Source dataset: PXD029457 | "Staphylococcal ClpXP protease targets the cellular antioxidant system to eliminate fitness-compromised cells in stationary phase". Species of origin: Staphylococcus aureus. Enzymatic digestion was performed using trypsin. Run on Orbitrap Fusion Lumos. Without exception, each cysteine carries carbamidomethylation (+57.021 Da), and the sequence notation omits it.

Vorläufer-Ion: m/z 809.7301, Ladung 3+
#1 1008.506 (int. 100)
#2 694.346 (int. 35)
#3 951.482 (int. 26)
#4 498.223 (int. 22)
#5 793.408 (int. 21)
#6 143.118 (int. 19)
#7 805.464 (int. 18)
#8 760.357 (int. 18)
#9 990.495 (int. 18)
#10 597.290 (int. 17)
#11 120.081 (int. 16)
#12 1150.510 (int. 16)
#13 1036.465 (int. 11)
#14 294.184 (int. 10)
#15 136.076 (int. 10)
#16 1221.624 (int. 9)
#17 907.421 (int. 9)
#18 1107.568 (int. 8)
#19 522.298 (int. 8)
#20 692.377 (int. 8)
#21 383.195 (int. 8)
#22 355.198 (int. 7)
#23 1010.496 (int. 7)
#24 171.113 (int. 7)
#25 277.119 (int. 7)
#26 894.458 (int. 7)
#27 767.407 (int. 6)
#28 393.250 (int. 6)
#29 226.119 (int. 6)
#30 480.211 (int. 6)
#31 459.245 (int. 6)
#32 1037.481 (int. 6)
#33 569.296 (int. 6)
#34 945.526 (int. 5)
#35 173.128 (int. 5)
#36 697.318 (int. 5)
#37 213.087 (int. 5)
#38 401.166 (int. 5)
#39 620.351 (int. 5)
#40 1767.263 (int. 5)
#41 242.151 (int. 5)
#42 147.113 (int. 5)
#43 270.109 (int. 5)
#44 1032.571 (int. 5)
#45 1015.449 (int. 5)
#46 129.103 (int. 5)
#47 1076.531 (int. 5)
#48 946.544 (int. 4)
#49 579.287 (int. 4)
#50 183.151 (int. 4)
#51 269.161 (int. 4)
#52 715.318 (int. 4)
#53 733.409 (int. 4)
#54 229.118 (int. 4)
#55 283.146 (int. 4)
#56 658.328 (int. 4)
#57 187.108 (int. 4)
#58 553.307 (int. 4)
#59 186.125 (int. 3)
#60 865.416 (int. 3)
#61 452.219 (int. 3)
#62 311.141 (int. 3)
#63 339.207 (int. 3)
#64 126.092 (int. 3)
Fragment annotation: 147.113 y1 | 294.184 y2 | 393.250 y3 | 522.298 y4 | 694.346 y6 | 793.408 y7 | 894.458 y8 | 951.482 y9 | 1008.506 y10 | 1107.568 y11 | 1221.624 y12 | 171.113 b2 | 383.195 b4 | 553.307 b6 | 767.407 b8 | 129.103 y1-H2O | 990.495 y10-H2O | 143.118 a2 | 355.198 a4 | 213.087 PD internal | 229.118 ID internal | 270.109 PDG internal | 277.119 FE internal | 283.146 YF-CO internal | 311.141 YF internal | 498.223 PDGID internal | 597.290 PDGIDV internal | 120.081 imm F | 136.076 imm Y
Putative peptide: AVPDGIDVYFENVGGTVGDEVFK
P(correct): 99%
Other contenders: none
PTMs: none; Chemical formula: C110H163N25O37; Monoisotopic mass: 2426.1642 Da; Backbone bonds with an ion: 15 of 22; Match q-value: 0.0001; Peptide ends: one end was not made by the enzyme; Stretches of unproven order: A1-V2, P3-D4, G5-I6, D7-V8, Y9-E11, G18-D19